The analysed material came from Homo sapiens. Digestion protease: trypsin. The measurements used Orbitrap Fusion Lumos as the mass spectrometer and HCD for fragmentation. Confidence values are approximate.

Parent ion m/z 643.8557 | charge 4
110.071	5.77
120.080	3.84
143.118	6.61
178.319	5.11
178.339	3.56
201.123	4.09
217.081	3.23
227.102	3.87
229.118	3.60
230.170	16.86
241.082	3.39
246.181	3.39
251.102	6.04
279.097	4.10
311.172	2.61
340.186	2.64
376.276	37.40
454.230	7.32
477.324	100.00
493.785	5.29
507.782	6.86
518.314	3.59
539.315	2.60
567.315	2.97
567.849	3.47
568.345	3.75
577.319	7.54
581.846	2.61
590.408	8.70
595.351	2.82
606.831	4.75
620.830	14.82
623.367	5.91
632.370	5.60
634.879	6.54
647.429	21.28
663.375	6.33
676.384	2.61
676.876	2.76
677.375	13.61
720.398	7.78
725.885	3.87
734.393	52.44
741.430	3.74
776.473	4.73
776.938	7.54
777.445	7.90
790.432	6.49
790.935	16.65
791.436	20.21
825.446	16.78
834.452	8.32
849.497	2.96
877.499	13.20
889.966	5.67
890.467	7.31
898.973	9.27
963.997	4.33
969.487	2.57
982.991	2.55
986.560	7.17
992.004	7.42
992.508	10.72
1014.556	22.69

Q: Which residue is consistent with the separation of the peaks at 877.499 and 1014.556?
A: The observed gap, 137.057, agrees with the residue mass of histidine (H), 137.059.

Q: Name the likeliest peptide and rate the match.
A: DYIQK[TMT6plex]HPELNISEEGITK[TMT6plex] [firm]

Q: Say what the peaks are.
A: 376.276 (y1), 477.324 (y2), 590.408 (y3), 647.429 (y4), 776.473 (y5), 279.097 (b2), 877.499 (b5), 1014.556 (b6), 507.782 (b6^2+), 620.830 (b8^2+), 677.375 (b9^2+), 734.393 (b10^2+), 790.935 (b11^2+), 834.452 (b12^2+), 898.973 (b13^2+), 992.004 (b15^2+), 725.885 (b10-NH3^2+), 825.446 (b12-H2O^2+), 889.966 (b13-H2O^2+), 890.467 (b13-NH3^2+), 982.991 (b15-H2O^2+), 251.102 (a2), 849.497 (a5), 986.560 (a6), 201.123 (int IS), 217.081 (int SE), 227.102 (int PE), 340.186 (int PEL), 454.230 (int PELN), 567.315 (int PELNI), 110.071 (immonium H), 230.170 (tag ion), 791.436 (b11^2+ 13C), 992.508 (b15^2+ 13C)

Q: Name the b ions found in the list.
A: b2, b5, b6, b8, b9, b10, b11, b12, b13 and b15.

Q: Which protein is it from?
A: Nucleolar transcription factor 1 (UBTF, P17480), residues 262 to 279.

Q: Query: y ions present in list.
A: y1, y2, y3, y4 and y5.